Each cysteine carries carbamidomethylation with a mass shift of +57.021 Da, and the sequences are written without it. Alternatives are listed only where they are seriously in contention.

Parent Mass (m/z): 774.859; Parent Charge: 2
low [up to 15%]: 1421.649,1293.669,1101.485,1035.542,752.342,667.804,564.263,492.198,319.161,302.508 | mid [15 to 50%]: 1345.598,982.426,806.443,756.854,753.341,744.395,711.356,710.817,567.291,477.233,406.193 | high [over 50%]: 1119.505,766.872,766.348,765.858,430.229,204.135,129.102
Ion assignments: y1-H2O 129.102, y2 204.135, y3 319.161, y4 406.193, b4 430.229, y5 477.233, y6 564.263, b5 567.291, y14^2 710.817, y8 752.342, precursor-H2O^2 765.858, precursor-NH3^2 766.348, y10 982.426, y11-H2O 1101.485, y11 1119.505, b13 1345.598
Top hit: KSVDHTETSSASDGK
Match confidence: firm, 99%
Formula: C61H101N19O28
Theoretical neutral mass: 1547.7063 Da
Intensity explained: 67%
Cleavages seen: 9 of 14
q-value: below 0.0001
Neutral mass: 1547.703 Da

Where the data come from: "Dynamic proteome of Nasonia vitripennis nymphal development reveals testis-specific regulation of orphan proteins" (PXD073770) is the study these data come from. The sample was obtained from Nasonia vitripennis. The protease used was trypsin. The experiment used Q Exactive HF as its mass spectrometer.